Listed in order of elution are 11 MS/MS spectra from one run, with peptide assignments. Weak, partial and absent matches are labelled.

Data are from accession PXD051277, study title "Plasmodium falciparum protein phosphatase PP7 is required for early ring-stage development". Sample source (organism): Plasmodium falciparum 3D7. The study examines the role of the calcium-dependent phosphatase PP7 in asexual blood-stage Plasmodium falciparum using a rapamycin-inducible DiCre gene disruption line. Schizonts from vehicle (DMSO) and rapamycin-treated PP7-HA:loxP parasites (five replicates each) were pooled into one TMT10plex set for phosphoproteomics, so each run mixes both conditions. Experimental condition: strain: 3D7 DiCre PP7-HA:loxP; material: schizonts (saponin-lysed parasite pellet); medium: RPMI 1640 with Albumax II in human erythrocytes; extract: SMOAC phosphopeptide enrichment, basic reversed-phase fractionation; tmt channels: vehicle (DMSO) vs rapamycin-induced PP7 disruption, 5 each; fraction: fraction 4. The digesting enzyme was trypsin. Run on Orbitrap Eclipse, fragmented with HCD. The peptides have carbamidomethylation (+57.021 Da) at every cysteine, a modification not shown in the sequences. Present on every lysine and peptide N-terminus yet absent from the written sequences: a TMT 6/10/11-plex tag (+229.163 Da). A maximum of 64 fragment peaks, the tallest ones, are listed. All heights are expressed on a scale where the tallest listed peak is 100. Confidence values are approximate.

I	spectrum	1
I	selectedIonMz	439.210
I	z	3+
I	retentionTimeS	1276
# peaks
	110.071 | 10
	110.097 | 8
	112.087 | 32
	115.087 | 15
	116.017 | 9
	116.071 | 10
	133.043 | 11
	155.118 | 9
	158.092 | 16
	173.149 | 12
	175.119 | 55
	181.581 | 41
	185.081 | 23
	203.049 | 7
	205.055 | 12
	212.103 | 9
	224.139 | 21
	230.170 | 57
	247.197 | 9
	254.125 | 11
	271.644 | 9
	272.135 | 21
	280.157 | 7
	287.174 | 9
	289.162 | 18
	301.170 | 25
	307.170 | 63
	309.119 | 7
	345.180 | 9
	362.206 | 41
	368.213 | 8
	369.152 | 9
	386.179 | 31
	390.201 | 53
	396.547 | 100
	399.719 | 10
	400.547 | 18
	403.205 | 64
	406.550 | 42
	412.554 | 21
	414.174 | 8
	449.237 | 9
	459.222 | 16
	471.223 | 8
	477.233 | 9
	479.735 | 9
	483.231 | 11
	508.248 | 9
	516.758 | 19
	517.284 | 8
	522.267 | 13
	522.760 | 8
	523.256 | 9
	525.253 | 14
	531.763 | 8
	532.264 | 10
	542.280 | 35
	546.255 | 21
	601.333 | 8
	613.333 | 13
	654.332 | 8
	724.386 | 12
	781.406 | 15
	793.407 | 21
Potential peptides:
#1 CSS[+79.9663]LRNNR (prob. 90%)
#2 CS[+79.9663]SLRNNR (prob. 10%)
Peak assignments, assuming the first: {"112.087": "R-NH3 immonium", "133.043": "C(cam) immonium", "158.092": "y(1)-NH3", "175.119": "y(1)", "230.170": "intact tag", "271.644": "y(4)-NH3++", "272.135": "y(2)-NH3", "280.157": "y(4)++", "289.162": "y(2)", "362.206": "a(1)", "386.179": "y(3)-NH3", "390.201": "b(1)", "403.205": "y(3)", "406.550": "precursor-H3PO4+++", "449.237": "a(2)", "459.222": "b(2)-H2O", "477.233": "b(2)", "522.267": "b(7)-H3PO4++", "542.280": "y(4)-NH3", "546.255": "b(3)-H3PO4"}

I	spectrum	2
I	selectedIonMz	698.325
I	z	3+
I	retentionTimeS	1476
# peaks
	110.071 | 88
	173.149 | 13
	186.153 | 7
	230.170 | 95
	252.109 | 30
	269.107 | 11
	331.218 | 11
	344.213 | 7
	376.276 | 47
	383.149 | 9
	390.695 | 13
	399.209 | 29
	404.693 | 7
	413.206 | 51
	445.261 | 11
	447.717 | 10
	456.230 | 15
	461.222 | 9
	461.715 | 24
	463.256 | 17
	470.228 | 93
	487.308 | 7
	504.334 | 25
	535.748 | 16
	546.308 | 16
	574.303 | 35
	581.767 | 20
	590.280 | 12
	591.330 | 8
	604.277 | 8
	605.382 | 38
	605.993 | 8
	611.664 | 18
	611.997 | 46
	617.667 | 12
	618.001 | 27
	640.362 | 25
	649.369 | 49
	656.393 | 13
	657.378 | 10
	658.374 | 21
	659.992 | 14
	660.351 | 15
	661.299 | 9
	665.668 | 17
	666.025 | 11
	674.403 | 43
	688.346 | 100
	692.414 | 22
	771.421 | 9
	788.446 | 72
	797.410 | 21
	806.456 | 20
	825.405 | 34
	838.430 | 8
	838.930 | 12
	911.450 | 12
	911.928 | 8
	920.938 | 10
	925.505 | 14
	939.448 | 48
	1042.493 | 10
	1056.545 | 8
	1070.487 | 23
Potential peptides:
#1 TNENHNMHNS[+79.9663]TQK (prob. 95%)
Peak assignments: {"110.071": "H immonium", "230.170": "intact tag", "252.109": "int(NH)", "269.107": "int(MH)", "331.218": "b(1)", "376.276": "y(1)", "383.149": "int(HNM)", "404.693": "b(5)-NH3++", "413.206": "b(5)++", "445.261": "b(2)", "461.222": "b(6)-H2O++", "461.715": "b(6)-NH3++", "463.256": "y(6)-H3PO4++", "470.228": "b(6)++", "487.308": "y(2)-NH3", "504.334": "y(2)", "535.748": "b(7)++", "546.308": "a(3)", "574.303": "b(3)", "604.277": "b(8)++", "605.382": "y(3)", "660.351": "a(4)", "661.299": "b(9)++", "665.668": "precursor-H3PO4+++", "674.403": "y(4)-H3PO4", "688.346": "b(4)", "788.446": "y(5)-H3PO4", "797.410": "a(5)", "825.405": "b(5)", "911.450": "a(6)", "925.505": "y(6)-H3PO4", "939.448": "b(6)", "1042.493": "a(7)", "1056.545": "y(7)-H3PO4", "1070.487": "b(7)"}

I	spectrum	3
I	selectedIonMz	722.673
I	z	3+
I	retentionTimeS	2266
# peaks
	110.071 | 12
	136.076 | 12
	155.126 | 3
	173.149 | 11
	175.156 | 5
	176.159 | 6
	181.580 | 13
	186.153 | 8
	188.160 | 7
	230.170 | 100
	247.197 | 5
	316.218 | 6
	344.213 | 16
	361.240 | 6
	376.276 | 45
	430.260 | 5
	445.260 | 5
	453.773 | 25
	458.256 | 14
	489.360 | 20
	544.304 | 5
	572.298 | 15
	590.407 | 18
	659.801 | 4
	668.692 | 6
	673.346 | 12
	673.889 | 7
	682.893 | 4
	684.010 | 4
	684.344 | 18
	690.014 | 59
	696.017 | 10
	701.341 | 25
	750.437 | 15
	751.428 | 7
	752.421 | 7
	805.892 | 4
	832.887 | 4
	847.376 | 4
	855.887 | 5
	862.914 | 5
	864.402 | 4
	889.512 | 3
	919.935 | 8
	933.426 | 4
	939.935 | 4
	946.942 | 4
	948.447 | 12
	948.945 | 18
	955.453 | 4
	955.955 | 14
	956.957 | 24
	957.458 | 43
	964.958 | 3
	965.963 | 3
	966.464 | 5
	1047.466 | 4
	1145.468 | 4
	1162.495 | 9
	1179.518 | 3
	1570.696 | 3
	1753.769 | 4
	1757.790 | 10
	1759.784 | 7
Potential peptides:
#1 NNNEYS[+79.9663]NDRCTLK (prob. 99%)
Peak assignments: {"136.076": "Y immonium", "230.170": "intact tag", "316.218": "a(1)", "344.213": "b(1)", "376.276": "y(1)", "430.260": "a(2)", "445.260": "y(5)-NH3++", "453.773": "y(5)++", "458.256": "b(2)", "489.360": "y(2)", "544.304": "a(3)", "572.298": "b(3)", "590.407": "y(3)", "659.801": "b(9)-H3PO4++", "673.346": "a(4)", "684.344": "y(9)-H3PO4++", "690.014": "precursor-H3PO4+++", "701.341": "b(4)", "750.437": "y(4)", "805.892": "y(11)-H3PO4++", "847.376": "b(5)-NH3", "862.914": "y(12)-H3PO4++", "864.402": "b(5)", "889.512": "y(5)-NH3", "933.426": "b(6)-H3PO4", "1047.466": "b(7)-H3PO4", "1162.495": "b(8)-H3PO4"}

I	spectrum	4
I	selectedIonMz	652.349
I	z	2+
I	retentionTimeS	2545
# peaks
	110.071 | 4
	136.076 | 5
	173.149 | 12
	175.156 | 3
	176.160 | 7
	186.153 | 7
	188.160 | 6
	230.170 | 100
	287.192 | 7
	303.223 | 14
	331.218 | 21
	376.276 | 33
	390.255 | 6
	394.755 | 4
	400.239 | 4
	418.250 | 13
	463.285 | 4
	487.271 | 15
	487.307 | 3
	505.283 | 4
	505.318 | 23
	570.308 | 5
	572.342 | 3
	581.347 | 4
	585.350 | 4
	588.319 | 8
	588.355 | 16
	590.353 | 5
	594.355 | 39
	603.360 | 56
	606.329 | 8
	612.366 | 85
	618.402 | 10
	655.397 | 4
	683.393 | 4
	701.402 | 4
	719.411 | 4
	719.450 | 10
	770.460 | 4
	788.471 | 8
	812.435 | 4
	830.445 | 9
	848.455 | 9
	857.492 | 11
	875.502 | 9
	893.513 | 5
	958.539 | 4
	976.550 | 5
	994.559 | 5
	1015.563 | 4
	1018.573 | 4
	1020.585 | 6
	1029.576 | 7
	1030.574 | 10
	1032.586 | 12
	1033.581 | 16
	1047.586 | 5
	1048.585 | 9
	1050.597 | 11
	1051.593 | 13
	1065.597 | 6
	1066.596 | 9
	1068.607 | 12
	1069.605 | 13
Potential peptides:
#1 TSS[+79.9663]TIEK (prob. 75%)
#2 TSST[+79.9663]IEK (prob. 25%)
Peak assignments, assuming the first: {"230.170": "intact tag", "303.223": "a(1)", "331.218": "b(1)", "376.276": "y(1)", "390.255": "a(2)", "400.239": "b(2)-H2O", "418.250": "b(2)", "487.271": "b(3)-H3PO4", "487.307": "y(2)-H2O", "505.318": "y(2)", "588.319": "b(4)-H3PO4", "603.360": "precursor-H3PO4++", "618.402": "y(3)", "701.402": "b(5)-H3PO4", "719.450": "y(4)", "788.471": "y(5)-H3PO4", "830.445": "b(6)-H3PO4", "875.502": "y(6)-H3PO4"}

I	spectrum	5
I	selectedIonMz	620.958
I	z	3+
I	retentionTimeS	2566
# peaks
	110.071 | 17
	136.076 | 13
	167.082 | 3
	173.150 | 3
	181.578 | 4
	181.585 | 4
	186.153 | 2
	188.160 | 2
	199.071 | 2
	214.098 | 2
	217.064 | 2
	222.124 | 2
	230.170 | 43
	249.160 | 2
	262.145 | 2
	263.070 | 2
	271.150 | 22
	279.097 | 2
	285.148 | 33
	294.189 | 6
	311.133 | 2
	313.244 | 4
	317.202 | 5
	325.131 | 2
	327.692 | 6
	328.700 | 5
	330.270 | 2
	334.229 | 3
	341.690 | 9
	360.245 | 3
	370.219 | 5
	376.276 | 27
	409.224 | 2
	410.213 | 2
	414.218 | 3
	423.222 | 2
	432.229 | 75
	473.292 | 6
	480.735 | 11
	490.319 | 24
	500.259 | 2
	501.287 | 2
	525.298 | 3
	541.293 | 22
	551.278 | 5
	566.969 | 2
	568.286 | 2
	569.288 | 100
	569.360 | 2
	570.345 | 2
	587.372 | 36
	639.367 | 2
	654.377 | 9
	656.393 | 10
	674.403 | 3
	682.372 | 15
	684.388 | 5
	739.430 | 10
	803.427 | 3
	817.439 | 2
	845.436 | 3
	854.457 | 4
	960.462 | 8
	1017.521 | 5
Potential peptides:
#1 SDHIYDM[+15.9949]S[+79.9663]PNK (prob. 99%)
Peak assignments: {"110.071": "H immonium", "136.076": "Y immonium", "230.170": "intact tag", "263.070": "int(DM[+15.9949])", "279.097": "int(YD)", "285.148": "b(3)++", "294.189": "y(3)++", "317.202": "b(1)", "328.700": "y(4)-H3PO4++", "341.690": "b(4)++", "376.276": "y(1)", "414.218": "b(2)-H2O", "423.222": "b(5)++", "432.229": "b(2)", "473.292": "y(2)-NH3", "480.735": "b(6)++", "490.319": "y(2)", "541.293": "a(3)", "551.278": "b(3)-H2O", "569.288": "b(3)", "569.360": "y(3)-H2O", "570.345": "y(3)-NH3", "587.372": "y(3)", "654.377": "a(4)", "656.393": "y(4)-H3PO4", "682.372": "b(4)", "803.427": "y(5)-H3PO4", "817.439": "a(5)", "845.436": "b(5)", "960.462": "b(6)"}

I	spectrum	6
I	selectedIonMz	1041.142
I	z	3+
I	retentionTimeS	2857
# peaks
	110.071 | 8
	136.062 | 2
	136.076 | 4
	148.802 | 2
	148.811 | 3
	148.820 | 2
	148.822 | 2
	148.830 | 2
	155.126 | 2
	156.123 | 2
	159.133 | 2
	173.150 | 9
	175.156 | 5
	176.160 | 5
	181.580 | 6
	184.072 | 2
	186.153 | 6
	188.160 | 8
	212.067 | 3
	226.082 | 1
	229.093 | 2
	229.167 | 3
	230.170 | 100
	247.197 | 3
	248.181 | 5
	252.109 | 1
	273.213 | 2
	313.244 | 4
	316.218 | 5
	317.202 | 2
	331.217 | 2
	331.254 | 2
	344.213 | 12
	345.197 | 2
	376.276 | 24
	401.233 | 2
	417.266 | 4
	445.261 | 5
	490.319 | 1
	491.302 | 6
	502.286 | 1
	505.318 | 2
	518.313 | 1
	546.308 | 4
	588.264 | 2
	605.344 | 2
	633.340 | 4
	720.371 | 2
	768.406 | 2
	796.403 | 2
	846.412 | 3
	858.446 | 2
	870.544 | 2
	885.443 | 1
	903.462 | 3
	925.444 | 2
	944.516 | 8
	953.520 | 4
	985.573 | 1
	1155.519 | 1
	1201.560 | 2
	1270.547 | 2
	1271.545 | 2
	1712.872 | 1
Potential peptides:
#1 NTTSYENDDKNTTS[+79.9663]YENDDK (prob. 30%)
#2 NTTSYENDDKNTTSY[+79.9663]ENDDK (prob. 25%)
#3 NTTSYENDDKNTT[+79.9663]SYENDDK (prob. 20%)
#4 NTTSYENDDKNT[+79.9663]TSYENDDK (prob. 15%)
Peak assignments, assuming the first: {"136.076": "Y immonium", "230.170": "intact tag", "316.218": "a(1)", "344.213": "b(1)", "376.276": "y(1)", "417.266": "a(2)", "445.261": "b(2)", "491.302": "y(2)", "518.313": "a(3)", "546.308": "b(3)", "605.344": "a(4)", "633.340": "b(4)", "720.371": "y(4)", "768.406": "a(5)", "796.403": "b(5)", "925.444": "b(6)"}

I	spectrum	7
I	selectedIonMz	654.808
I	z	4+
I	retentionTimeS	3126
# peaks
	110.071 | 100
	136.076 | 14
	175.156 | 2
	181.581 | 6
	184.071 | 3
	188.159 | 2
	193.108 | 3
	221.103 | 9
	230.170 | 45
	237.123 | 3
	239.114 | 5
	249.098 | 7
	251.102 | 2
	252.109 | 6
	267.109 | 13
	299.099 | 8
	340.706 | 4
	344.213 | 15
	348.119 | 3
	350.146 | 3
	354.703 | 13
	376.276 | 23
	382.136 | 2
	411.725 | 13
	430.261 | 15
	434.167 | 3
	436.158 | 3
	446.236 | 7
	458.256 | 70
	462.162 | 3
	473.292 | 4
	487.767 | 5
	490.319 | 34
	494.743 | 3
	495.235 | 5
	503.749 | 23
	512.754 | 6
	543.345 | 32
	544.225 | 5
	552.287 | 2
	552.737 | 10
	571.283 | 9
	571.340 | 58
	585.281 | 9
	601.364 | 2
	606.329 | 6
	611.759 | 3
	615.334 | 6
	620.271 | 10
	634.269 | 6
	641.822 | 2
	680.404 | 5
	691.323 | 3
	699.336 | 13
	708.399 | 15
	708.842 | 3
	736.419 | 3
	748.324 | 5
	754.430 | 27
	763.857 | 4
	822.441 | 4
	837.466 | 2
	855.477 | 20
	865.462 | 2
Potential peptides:
#1 NNIHNS[+79.9663]DYLDEHTTYNK (prob. 99%)
Peak assignments: {"110.071": "H immonium", "136.076": "Y immonium", "221.103": "int(HT-H2O)", "230.170": "intact tag", "239.114": "int(HT)", "249.098": "int(EH-H2O)", "252.109": "int(HN)", "267.109": "int(EH)", "344.213": "b(1)", "354.703": "b(4)++", "376.276": "y(1)", "382.136": "int(DEH)", "411.725": "b(5)++", "430.261": "a(2)", "446.236": "b(6)-H3PO4++", "458.256": "b(2)", "473.292": "y(2)-NH3", "487.767": "y(6)-H2O++", "490.319": "y(2)", "503.749": "b(7)-H3PO4++", "543.345": "a(3)", "544.225": "b(7)-NH3++", "552.287": "y(7)-H2O++", "552.737": "b(7)++", "571.340": "b(3)", "585.281": "b(8)-H3PO4++", "634.269": "b(8)++", "641.822": "b(9)-H3PO4++", "680.404": "a(4)", "699.336": "b(10)-H3PO4++", "708.399": "b(4)", "736.419": "y(4)-H2O", "748.324": "b(10)++", "754.430": "y(4)", "763.857": "b(11)-H3PO4++", "822.441": "b(5)", "837.466": "y(5)-H2O", "855.477": "y(5)"}

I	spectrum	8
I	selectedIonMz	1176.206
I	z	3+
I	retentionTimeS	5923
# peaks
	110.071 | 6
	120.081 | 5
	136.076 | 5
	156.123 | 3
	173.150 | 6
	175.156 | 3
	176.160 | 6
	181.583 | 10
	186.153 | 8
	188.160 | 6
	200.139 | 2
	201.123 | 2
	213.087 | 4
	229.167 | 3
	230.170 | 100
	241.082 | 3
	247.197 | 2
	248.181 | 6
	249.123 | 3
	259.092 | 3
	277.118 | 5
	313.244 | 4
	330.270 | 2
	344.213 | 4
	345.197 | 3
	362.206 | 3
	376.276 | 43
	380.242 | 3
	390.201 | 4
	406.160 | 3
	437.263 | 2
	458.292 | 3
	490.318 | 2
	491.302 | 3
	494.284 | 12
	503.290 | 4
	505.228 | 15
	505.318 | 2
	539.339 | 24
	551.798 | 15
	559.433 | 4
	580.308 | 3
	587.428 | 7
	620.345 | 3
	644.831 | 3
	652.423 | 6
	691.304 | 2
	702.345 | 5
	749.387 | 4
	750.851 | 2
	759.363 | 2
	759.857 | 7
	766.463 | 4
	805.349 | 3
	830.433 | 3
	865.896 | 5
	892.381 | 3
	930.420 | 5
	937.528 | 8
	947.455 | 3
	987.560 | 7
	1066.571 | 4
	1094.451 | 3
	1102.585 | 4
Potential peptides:
#1 KGNNDNGEDDET[+79.9663]EFEEVEGNNIYK (prob. 90%)
Peak assignments: {"120.081": "F immonium", "136.076": "Y immonium", "230.170": "intact tag", "376.276": "y(1)", "406.160": "int(EFE)", "494.284": "b(5)++", "505.228": "int(FEEV)", "539.339": "y(2)", "559.433": "a(1)", "587.428": "b(1)", "652.423": "y(3)", "750.851": "b(10)-NH3++", "759.363": "b(10)++", "766.463": "y(4)", "937.528": "y(6)", "987.560": "b(5)", "1066.571": "y(7)"}

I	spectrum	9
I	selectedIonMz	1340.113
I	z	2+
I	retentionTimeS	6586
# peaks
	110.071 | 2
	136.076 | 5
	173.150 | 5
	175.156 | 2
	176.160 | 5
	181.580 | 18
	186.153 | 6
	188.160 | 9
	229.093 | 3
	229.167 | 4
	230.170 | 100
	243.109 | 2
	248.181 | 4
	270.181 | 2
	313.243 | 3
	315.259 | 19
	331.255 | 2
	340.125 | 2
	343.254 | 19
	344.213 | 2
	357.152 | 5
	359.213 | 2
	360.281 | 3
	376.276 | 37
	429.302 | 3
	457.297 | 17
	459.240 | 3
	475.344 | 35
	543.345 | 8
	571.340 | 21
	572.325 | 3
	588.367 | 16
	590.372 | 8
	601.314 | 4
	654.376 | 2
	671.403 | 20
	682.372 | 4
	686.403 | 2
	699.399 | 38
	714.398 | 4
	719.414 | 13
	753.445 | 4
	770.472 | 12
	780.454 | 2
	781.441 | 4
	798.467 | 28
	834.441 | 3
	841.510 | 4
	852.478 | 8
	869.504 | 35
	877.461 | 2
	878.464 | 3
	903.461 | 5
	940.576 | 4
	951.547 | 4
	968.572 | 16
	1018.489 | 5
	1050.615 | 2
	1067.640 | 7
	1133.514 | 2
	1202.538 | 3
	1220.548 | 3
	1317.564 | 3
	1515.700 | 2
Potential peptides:
#1 INNQVAVVVDS[+79.9663]DDS[+79.9663]DEDVK (prob. 99%)
Peak assignments: {"229.093": "int(NN)", "230.170": "intact tag", "243.109": "int(NQ)", "270.181": "int(VAV)", "315.259": "a(1)", "343.254": "b(1)", "357.152": "int(NNQ)", "376.276": "y(1)", "429.302": "a(2)", "457.297": "b(2)", "475.344": "y(2)", "543.345": "a(3)", "571.340": "b(3)", "590.372": "y(3)", "671.403": "a(4)", "682.372": "b(4)-NH3", "699.399": "b(4)", "719.414": "y(4)", "770.472": "a(5)", "780.454": "b(5)-H2O", "781.441": "b(5)-NH3", "798.467": "b(5)", "834.441": "y(5)", "841.510": "a(6)", "852.478": "b(6)-NH3", "869.504": "b(6)", "903.461": "y(6)-H3PO4", "940.576": "a(7)", "951.547": "b(7)-NH3", "968.572": "b(7)", "1018.489": "y(7)-H3PO4", "1050.615": "b(8)-NH3", "1067.640": "b(8)", "1133.514": "y(8)-H3PO4"}

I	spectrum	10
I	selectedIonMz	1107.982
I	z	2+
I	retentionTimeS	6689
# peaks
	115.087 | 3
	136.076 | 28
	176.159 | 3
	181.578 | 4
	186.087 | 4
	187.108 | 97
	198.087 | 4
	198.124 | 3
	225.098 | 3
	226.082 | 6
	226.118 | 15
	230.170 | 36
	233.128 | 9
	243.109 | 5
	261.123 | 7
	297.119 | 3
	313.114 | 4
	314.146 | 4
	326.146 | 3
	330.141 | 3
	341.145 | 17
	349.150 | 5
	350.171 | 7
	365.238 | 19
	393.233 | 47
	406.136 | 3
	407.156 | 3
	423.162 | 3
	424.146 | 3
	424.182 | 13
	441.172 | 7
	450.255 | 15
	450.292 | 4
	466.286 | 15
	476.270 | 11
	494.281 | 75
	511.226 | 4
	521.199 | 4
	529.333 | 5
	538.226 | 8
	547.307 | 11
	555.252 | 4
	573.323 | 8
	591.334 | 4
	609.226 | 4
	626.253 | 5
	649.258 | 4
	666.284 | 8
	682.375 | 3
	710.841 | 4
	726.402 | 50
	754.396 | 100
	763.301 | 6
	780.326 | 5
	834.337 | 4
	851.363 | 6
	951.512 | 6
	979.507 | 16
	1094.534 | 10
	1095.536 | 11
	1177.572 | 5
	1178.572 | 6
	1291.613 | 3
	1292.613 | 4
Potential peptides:
#1 YTPYPQDT[+79.9663]NQNAYYPA (prob. 98%)
Peak assignments: {"136.076": "Y immonium", "186.087": "int(NA)", "187.108": "y(2)", "198.124": "int(PQ-CO)", "226.118": "int(PQ)", "230.170": "intact tag", "233.128": "int(PY-CO)", "243.109": "int(NQ)", "261.123": "int(PY)", "314.146": "int(QNA)", "341.145": "int(PQD)", "349.150": "int(NAY)", "350.171": "y(3)", "365.238": "a(1)", "393.233": "b(1)", "466.286": "a(2)", "476.270": "b(2)-H2O", "494.281": "b(2)", "573.323": "b(3)-H2O", "591.334": "b(3)", "726.402": "a(4)", "754.396": "b(4)", "951.512": "a(6)", "979.507": "b(6)", "1094.534": "b(7)", "1095.536": "b(7) isotope", "1177.572": "b(8)-H3PO4", "1178.572": "b(8)-H3PO4 isotope", "1291.613": "b(9)-H3PO4", "1292.613": "b(9)-H3PO4 isotope"}

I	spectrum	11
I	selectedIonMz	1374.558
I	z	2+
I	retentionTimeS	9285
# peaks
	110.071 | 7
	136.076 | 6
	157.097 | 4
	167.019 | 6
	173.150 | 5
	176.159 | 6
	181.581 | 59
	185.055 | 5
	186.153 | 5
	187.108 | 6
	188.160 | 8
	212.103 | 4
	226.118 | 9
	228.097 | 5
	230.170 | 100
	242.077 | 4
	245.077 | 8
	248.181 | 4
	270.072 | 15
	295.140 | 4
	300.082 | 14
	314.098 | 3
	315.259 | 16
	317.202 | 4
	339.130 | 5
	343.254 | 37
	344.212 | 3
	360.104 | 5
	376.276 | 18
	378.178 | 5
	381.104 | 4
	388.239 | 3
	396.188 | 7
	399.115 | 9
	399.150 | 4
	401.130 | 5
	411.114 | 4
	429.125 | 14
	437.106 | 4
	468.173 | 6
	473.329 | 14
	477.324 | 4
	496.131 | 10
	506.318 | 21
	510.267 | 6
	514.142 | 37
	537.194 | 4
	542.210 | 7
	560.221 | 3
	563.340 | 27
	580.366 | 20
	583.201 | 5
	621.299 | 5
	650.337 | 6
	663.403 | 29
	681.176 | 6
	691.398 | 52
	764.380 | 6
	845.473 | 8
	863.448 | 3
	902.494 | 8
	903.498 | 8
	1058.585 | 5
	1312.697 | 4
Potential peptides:
#1 LYGQPGGPS[+79.9663]PQPSGDEDVDS[+79.9663]DEL (prob. 65%)
#2 LYGQPGGPS[+79.9663]PQPS[+79.9663]GDEDVDSDEL (prob. 25%)
Peak assignments, assuming the first: {"136.076": "Y immonium", "212.103": "int(PGG)", "230.170": "intact tag", "315.259": "a(1)", "343.254": "b(1)", "360.104": "int(DED)", "506.318": "b(2)", "560.221": "y(5)-H3PO4", "563.340": "b(3)", "663.403": "a(4)", "691.398": "b(4)", "845.473": "b(6)", "902.494": "b(7)", "903.498": "b(7) isotope"}